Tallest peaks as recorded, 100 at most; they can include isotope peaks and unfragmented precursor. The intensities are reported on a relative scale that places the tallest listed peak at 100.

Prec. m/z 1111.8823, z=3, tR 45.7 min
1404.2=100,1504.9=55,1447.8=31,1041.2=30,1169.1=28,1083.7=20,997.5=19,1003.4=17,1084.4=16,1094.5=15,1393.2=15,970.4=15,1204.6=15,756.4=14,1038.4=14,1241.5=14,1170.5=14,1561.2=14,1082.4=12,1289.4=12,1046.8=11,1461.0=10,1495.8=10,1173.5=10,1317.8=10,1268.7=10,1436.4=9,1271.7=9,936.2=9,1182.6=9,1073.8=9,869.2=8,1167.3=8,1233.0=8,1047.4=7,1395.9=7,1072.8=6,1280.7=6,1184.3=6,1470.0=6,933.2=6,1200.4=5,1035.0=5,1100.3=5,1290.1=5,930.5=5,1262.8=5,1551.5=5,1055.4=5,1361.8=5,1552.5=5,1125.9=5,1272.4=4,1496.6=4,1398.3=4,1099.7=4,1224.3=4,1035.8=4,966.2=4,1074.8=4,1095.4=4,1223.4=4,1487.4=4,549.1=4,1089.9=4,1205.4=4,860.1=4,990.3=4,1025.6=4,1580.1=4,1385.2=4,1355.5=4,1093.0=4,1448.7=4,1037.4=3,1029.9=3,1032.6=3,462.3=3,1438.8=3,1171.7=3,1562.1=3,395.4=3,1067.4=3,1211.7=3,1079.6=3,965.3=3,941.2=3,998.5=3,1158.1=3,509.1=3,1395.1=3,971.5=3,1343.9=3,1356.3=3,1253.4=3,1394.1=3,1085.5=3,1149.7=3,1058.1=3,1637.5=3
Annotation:
- y7+, 756.4
- y8+, 869.2
- y9+, 970.4
- y11+, 1170.5
- y12+, 1241.5
- y17++, 930.5
- y20++, 1084.4
- y22++, 1169.1
- y23++, 1204.6
- y24++, 1268.7
- y27++, 1404.2
- y28++, 1447.8
- y29++, 1504.9
- y30++, 1561.2
- b10+, 997.5
- b14+, 1361.8
- b21++, 1082.4
- b23++, 1182.6
- b27++, 1398.3
- y29-H2O++, 1495.8
- b12-H2O+, 1149.7
- b21-H2O++, 1073.8
- b23-H2O++, 1173.5
- y9+ iso1, 971.5
- b10+ iso1, 998.5
Proposed peptide: VLINSPSSQAGIGDLYNNNIASLTLGC[+57.0215]GSYGR, carrying a sodium ion in place of a proton (+21.982 Da) at an undetermined site
ID confidence: 90%
From protein: Aldehyde-alcohol dehydrogenase (C8U37_1337, A0A2T5I843)
Taxon: Trichococcus patagoniensis
Precursor neutral mass: 3332.625 Da

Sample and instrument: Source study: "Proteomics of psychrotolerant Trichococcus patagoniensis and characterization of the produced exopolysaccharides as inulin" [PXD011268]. The material is from Trichococcus patagoniensis. Experimental condition: strain: DSM 18806T; material: cells; treatment: growth at 30 °C; extract: French press lysate, in-gel tryptic digest; fraction: gel slice a. Peptides were generated by digestion with trypsin. Instrument: LTQ Orbitrap, CID. Fragment masses are of low resolution, good to about 0.5 m/z.